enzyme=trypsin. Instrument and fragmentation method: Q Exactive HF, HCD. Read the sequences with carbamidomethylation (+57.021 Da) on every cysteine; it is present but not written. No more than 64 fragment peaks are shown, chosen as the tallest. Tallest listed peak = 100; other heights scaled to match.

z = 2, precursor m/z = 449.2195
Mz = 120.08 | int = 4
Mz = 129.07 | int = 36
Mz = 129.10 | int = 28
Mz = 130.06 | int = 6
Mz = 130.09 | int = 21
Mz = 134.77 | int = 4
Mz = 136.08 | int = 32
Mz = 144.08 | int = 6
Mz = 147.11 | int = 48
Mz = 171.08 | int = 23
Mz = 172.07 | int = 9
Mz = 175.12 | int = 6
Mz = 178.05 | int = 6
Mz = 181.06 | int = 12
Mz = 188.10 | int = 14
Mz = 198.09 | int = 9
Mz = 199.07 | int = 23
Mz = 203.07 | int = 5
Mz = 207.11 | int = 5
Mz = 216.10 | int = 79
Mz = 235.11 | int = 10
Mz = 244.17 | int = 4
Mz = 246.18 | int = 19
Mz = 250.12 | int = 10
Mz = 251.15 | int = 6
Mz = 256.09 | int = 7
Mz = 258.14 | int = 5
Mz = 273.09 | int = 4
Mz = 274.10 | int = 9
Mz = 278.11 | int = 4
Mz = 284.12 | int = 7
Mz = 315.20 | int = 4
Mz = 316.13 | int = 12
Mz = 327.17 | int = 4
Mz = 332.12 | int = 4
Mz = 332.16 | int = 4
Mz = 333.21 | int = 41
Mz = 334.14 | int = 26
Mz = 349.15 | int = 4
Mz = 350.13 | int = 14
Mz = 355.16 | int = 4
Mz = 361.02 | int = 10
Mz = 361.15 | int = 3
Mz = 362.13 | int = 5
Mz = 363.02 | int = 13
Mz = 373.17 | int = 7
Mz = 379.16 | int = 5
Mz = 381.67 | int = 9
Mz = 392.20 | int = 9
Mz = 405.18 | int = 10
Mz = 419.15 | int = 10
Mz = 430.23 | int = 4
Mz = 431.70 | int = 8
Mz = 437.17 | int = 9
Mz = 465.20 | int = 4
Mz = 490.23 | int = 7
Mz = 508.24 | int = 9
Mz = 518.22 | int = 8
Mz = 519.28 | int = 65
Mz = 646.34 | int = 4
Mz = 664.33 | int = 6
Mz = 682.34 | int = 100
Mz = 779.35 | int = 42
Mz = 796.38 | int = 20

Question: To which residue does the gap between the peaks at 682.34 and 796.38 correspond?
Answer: The interval measures 114.04 and matches asparagine (N), residue mass 114.04.

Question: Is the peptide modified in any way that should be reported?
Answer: Nope.

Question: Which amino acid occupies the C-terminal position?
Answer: Lysine (K).

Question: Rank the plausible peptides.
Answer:
* TNYADSVK: confident

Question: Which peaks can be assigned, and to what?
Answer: 129.10: y(1)-18, 130.09: y(1)-17, 136.08: imm. Y, 147.11: y(1), 188.10: a(2), 198.09: b(2)-18, 199.07: b(2)-17, 203.07: internal DS, 207.11: internal YA-28, 216.10: b(2), 235.11: internal YA, 246.18: y(2), 250.12: internal NY-28, 256.09: internal ADS-18, 274.10: internal ADS, 278.11: internal NY, 315.20: y(3)-18, 333.21: y(3), 349.15: internal NYA, 350.13: internal YAD, 361.15: b(3)-18, 362.13: b(3)-17, 373.17: internal ADSV, 379.16: b(3), 430.23: y(4)-18, 437.17: internal YADS, 519.28: y(5), 664.33: y(6)-18, 682.34: y(6), 779.35: y(7)-17, 796.38: y(7)

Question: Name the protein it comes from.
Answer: Immunoglobulin heavy variable 3-11 (IGHV3-11, P01762), residues 77 to 84.

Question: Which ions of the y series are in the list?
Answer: y1, y2, y3, y5, y6 and y7.

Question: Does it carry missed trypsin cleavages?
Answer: Count: 0.